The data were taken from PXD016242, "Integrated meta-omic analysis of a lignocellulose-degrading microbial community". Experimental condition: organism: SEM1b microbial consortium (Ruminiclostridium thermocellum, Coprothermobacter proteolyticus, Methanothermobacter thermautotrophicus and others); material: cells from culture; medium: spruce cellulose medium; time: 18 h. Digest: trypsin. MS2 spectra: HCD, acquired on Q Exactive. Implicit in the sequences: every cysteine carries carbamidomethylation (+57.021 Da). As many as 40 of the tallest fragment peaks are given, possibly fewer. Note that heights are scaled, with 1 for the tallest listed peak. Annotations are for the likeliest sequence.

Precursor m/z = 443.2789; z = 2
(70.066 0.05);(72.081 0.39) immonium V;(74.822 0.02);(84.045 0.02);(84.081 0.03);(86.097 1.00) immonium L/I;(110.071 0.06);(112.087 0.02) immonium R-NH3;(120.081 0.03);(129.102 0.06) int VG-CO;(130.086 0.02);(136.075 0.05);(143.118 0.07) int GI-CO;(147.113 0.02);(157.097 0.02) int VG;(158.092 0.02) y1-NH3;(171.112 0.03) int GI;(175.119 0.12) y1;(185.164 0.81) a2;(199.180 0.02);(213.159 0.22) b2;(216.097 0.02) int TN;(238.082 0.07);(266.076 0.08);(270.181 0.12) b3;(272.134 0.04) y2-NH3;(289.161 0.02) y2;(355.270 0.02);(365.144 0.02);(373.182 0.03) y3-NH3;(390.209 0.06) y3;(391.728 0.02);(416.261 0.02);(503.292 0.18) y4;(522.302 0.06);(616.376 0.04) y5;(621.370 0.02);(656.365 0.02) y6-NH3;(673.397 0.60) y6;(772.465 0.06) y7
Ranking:
1. LVGIITNR (prob. 0.80)
2. LVGILTNR (prob. 0.20)